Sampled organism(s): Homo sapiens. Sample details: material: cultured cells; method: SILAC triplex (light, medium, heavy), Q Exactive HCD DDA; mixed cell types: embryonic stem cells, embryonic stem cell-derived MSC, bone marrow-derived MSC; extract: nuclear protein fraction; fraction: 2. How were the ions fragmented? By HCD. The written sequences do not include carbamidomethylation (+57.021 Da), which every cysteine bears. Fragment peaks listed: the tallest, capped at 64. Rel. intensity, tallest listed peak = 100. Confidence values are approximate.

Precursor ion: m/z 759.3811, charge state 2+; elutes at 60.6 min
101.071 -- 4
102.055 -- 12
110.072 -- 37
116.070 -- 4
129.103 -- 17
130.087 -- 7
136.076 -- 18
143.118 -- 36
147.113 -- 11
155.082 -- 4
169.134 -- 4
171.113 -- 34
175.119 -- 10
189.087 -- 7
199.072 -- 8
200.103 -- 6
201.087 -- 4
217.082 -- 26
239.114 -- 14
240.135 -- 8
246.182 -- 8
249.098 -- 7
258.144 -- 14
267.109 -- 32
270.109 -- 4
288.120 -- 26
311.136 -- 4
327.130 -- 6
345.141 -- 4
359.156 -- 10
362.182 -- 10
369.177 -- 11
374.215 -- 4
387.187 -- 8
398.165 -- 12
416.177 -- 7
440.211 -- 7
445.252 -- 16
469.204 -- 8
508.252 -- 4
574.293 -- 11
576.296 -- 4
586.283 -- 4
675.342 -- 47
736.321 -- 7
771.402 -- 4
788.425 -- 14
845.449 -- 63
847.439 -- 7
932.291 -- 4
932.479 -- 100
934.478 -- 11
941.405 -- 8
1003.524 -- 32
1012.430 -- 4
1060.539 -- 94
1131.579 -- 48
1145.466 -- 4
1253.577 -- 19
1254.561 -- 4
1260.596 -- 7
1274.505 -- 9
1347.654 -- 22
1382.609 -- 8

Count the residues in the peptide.
It contains 16 residues.

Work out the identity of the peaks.
932.479: y9+
1060.539: y11+
845.449: y8+
1131.579: y12+
675.342: y6+
143.118: a2+
171.113: b2+
1003.524: y10+
217.082: int(SE)
288.120: int(SEA)
1347.654: y14+
445.252: y4+
258.144: b3+
788.425: y7+
102.055: E immonium
369.177: b4-H2O+
574.293: y5+
175.119: y1+
199.072: int(SE-H2O)
387.187: b4+
240.135: b3-H2O+
440.211: b5-H2O+
189.087: int(SE-CO)
200.103: int(AQ)
270.109: int(SEA-H2O)
345.141: int(SEAG)
586.283: b7+
101.071: Q immonium
201.087: int(EA)
771.402: y7-NH3+
374.215: y3+

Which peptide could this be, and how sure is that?
AVSEAGASGITEAQAR
Confidence in the match: 99%
Lower-ranked matches: none close